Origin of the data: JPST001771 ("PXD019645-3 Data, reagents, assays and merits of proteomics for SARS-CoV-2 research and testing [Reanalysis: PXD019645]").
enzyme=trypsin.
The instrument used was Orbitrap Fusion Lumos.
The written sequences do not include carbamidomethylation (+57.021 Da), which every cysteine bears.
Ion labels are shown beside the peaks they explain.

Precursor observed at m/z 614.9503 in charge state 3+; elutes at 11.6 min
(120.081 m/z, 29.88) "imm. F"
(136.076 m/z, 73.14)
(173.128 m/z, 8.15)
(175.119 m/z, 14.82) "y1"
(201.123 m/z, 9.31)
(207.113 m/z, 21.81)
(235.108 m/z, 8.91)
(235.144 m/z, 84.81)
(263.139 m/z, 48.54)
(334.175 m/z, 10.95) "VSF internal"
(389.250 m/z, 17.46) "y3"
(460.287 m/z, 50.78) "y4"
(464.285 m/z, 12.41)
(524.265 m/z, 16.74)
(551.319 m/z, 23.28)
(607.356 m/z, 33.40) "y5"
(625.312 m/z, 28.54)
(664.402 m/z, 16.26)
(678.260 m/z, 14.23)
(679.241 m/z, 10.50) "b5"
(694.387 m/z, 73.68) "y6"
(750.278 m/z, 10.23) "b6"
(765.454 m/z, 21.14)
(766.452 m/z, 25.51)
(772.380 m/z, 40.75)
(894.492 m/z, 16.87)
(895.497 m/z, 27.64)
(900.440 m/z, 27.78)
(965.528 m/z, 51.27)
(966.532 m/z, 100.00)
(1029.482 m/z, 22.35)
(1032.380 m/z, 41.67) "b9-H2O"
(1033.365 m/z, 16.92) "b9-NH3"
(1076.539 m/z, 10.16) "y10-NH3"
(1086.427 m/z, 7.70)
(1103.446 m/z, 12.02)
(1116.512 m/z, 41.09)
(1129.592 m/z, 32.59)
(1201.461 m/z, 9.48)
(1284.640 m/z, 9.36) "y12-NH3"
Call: [Gln->pyro-Glu]-QDWEHAANDVSFATIR, high, 90%
Modifications: cyclisation to pyroglutamate on the N-terminus | Formula: C81H115N23O27 | Calculated mass: 1841.8333 Da | Error: -2.3 ppm | Explained intensity: 29% | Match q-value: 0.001 | Residues whose order the peaks leave open: Q1-H5, A7-V10, T14-I15